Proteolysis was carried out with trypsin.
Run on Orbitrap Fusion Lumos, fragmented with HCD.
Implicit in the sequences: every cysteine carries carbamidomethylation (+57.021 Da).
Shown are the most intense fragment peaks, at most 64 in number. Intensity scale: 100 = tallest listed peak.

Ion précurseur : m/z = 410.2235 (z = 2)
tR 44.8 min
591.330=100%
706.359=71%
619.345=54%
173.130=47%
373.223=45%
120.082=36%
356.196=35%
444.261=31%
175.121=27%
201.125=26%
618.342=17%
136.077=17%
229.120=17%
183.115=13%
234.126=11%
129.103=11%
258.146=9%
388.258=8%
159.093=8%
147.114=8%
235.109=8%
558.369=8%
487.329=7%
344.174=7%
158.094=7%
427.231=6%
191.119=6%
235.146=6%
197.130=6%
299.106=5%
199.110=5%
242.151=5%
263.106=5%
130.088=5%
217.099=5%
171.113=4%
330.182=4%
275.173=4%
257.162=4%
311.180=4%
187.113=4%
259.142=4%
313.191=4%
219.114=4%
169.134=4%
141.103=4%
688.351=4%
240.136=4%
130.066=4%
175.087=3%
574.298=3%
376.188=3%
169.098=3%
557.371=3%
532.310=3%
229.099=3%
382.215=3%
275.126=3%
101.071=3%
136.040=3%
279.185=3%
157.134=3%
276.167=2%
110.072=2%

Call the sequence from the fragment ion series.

The precursor at m/z 410.2235, charge 2+, has a neutral mass of 818.432 Da.

y series (read from the C-terminus; start 19.018, water plus a proton):
y1 175.121: +156.103 = R
y2 276.167: +101.046 = T
y3 373.223: +97.056 = P
y4 444.261: +71.038 = A
y5 591.330: +147.069 = F
y6 706.359: +115.029 = D
The whole peptide (MH+) lies 113.08 above the last y ion, matching L/I

From a start of one proton (1.007), the b ions read from the N-terminal end:
b2 229.120: +228.113 = a gap (could be D + L/I, or E + V, or M + P, in either order)
b3 376.188: +147.068 = F

Match: IDFAPTR, calculated mass 818.429 Da. Note that the steps do not separate L from I.

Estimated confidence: 99%
Assignments:
imm F 120.082
internal AP-CO 141.103
y1-NH3 158.094
internal AP 169.098
internal PT-CO 171.113
y1 175.121
internal FA-CO 191.119
internal PT 199.110
a2 201.125
internal FA 219.114
b2 229.120
internal DF-CO 235.109
y2-NH3 259.142
internal DF 263.106
y2 276.167
y3-NH3 356.196
y3 373.223
b3 376.188
y4-NH3 427.231
y4 444.261
y5-NH3 574.298
y5 591.330
y6-H2O 688.351
y6 706.359